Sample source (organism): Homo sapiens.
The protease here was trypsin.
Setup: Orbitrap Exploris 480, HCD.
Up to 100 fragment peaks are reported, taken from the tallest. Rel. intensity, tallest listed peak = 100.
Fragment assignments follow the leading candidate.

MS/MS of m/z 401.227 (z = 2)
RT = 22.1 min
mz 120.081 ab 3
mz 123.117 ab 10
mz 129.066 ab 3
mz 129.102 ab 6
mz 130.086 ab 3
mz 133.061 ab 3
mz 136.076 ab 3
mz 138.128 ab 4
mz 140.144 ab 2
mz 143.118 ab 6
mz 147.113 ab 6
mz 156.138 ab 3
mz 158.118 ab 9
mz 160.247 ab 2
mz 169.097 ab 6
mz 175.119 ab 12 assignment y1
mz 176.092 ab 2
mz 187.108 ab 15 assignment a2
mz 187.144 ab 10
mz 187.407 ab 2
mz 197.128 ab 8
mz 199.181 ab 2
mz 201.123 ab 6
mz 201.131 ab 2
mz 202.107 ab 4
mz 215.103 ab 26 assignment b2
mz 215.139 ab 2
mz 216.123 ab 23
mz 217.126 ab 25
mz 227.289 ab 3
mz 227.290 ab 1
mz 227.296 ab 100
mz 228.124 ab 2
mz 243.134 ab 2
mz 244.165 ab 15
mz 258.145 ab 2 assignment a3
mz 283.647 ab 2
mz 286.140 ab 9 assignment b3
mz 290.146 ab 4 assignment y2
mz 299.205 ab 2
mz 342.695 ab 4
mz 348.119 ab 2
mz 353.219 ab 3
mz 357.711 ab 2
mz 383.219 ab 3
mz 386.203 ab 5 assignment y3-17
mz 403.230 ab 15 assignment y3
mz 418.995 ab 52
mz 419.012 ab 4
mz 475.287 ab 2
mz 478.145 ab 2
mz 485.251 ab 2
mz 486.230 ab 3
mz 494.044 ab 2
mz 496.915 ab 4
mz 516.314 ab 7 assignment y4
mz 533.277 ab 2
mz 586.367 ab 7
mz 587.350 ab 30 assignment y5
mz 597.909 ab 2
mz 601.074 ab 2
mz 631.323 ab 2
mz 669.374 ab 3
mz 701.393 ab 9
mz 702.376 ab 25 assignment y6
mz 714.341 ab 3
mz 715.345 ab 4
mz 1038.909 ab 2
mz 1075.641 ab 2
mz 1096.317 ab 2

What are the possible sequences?
VDAILN(deam)R
Estimated confidence: 99%

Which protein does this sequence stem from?
Collagen alpha-3(VI) chain (COL6A3, P12111), residues 1862 to 1868.

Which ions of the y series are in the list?
y1, y2, y3, y4, y5 and y6.